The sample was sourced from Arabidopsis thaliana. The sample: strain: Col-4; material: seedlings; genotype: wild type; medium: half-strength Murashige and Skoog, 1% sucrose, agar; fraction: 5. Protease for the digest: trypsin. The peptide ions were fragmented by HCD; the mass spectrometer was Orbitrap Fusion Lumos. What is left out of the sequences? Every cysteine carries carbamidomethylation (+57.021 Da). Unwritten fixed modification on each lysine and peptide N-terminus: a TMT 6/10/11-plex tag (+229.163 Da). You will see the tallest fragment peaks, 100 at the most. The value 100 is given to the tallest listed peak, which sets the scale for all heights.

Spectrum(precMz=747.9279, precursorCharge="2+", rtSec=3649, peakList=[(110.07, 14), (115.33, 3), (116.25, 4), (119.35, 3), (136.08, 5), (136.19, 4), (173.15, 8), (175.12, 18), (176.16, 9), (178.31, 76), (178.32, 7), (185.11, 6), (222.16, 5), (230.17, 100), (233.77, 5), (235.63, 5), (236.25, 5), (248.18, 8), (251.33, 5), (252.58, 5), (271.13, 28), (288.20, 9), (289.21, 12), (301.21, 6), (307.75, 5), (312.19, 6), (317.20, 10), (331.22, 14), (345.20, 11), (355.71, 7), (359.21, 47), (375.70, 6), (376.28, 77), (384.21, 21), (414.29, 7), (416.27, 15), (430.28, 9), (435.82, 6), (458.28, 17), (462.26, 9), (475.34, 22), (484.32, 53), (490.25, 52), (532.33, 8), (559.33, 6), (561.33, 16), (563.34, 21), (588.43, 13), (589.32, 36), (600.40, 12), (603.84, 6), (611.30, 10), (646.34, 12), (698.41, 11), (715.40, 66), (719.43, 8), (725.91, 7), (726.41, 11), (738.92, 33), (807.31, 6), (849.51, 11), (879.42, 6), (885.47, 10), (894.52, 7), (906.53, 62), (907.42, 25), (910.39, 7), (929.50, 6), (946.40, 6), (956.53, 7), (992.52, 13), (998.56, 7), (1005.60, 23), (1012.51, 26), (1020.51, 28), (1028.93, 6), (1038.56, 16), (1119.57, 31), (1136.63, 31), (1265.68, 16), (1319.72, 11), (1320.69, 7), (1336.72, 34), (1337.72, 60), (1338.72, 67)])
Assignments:
m/z 376.28: y_1
m/z 475.34: y_2
m/z 588.43: y_3
m/z 849.51: y_5
m/z 906.53: y_6
m/z 1005.60: y_7
m/z 1136.63: y_8
m/z 359.21: b_1
m/z 490.25: b_2
m/z 589.32: b_3
m/z 646.34: b_4
m/z 907.42: b_6
m/z 1020.51: b_7
m/z 1119.57: b_8
m/z 331.22: a_1
m/z 462.26: a_2
m/z 561.33: a_3
m/z 879.42: a_6
m/z 992.52: a_7
m/z 738.92: precursor-H2O++
m/z 230.17: whole tag
Top candidate: EMVGTCLVK
Confidence: 99%
Matched intensity: 43%
Bond coverage: 7 of 8
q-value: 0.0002
Neutral mass: 1493.841 Da